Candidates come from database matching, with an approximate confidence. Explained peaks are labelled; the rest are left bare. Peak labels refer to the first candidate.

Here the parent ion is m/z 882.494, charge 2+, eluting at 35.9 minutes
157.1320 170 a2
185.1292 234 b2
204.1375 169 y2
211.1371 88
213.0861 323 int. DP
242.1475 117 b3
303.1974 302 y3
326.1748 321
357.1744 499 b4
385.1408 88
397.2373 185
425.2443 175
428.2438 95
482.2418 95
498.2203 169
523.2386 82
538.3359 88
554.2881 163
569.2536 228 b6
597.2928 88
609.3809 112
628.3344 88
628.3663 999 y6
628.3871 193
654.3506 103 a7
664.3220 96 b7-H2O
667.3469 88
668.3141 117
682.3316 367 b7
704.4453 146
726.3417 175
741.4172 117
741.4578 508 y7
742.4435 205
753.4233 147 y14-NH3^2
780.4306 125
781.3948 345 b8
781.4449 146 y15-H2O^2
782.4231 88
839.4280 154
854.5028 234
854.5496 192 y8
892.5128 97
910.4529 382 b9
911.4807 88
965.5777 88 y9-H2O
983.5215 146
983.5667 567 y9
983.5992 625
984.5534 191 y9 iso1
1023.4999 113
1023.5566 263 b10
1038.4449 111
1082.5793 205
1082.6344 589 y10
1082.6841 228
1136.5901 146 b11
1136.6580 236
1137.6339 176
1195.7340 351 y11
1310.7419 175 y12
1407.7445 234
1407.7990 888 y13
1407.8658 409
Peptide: LAGDPDLVEILPIDVGK
Certainty: 99%
Alternative assignments: none in contention
Modifications: none
Molecular formula: C80H134N18O26
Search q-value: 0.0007
Species: Opisthorchis viverrini
Precursor neutral mass: 1762.973 Da
Order taken from the database: L1-A2, P12-D14, G16-K17

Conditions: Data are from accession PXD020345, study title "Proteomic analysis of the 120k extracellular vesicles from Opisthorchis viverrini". Taxon: Opisthorchis viverrini. Experimental condition: material: 120k extracellular vesicles from adult worm excretory/secretory products; medium: RPMI 1640 with 1% glucose; extract: intravesicular cargo proteins (sonication release); fraction: gel slice 2. The sample was digested using trypsin. Measured on TripleTOF 6600.